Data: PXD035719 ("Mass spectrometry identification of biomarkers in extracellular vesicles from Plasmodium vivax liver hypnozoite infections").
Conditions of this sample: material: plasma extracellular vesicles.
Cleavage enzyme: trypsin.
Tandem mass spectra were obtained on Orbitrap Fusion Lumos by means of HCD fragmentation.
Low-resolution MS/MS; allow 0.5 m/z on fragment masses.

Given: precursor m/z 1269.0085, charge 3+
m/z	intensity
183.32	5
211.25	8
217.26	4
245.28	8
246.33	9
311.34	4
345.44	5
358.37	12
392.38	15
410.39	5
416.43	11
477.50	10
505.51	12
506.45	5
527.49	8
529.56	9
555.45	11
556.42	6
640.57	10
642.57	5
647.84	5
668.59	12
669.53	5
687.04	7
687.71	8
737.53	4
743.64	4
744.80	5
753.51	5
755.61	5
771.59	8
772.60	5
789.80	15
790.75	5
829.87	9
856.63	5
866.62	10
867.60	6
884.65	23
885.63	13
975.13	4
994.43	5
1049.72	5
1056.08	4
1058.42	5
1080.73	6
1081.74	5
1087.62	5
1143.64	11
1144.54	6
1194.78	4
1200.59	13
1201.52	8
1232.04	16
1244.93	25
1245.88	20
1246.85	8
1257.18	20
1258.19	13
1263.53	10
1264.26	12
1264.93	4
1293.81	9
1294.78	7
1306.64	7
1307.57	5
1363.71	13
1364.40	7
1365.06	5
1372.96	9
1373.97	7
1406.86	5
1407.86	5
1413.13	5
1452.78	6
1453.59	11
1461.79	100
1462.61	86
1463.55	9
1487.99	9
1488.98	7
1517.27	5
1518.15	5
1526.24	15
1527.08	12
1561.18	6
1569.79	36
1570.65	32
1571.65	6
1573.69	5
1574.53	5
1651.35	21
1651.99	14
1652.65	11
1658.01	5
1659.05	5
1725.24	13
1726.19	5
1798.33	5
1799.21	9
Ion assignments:
m/z 246.33: y2 +VK
m/z 345.44: y3 +V
m/z 416.43: y4 +A
m/z 529.56: y5 +I
m/z 642.57: y6 +I
m/z 743.64: y7 +T
m/z 1244.93: y11
m/z 1372.96: y12 +K
m/z 1487.99: y13 +D
m/z 744.80: y13^2+
m/z 1658.01: y15 +AV
m/z 829.87: y15^2+
m/z 1058.42: y19^2+
m/z 1200.59: y22^2+ +NGL
m/z 1257.18: y23^2+ +L
m/z 1306.64: y24^2+ +V
m/z 1363.71: y25^2+ +N
m/z 1413.13: y26^2+ +V
m/z 1461.79: y27^2+ +P
m/z 1526.24: y28^2+ +E
m/z 1569.79: y29^2+ +S
m/z 1651.35: y30^2+ +Y
m/z 1798.33: y32^2+ +FF
m/z 211.25: b2 +LP
m/z 358.37: b3 +F
m/z 505.51: b4 +F
m/z 668.59: b5 +Y
m/z 755.61: b6 +S
m/z 884.65: b7 +E
m/z 1080.73: b9 +PV
m/z 1194.78: b10 +N
m/z 1293.81: b11 +V
m/z 1406.86: b12 +L
m/z 789.80: b14^2+ +NG
m/z 737.53: b6-H2O
m/z 866.62: b7-H2O
m/z 183.32: a2
m/z 477.50: a4
m/z 640.57: a5
m/z 856.63: a7
m/z 506.45: b4 iso1
m/z 669.53: b5 iso1
m/z 867.60: b7-H2O iso1
m/z 885.63: b7 iso1
m/z 1245.88: y11 iso1
m/z 1294.78: b11 iso1
m/z 1373.97: y12 iso1
m/z 1407.86: b12 iso1
m/z 1488.98: y13 iso1
m/z 1659.05: y15 iso1
Likeliest peptide: LPFFYSEPVNVLNGLEVNDAVDKPQEFTIIAVVK (0.99)
Chemical formula: C178H274N40O52
Monoisotopic mass: 3804.0026 Da
Share of listed intensity explained: 55%
Neutral mass: 3804.004 Da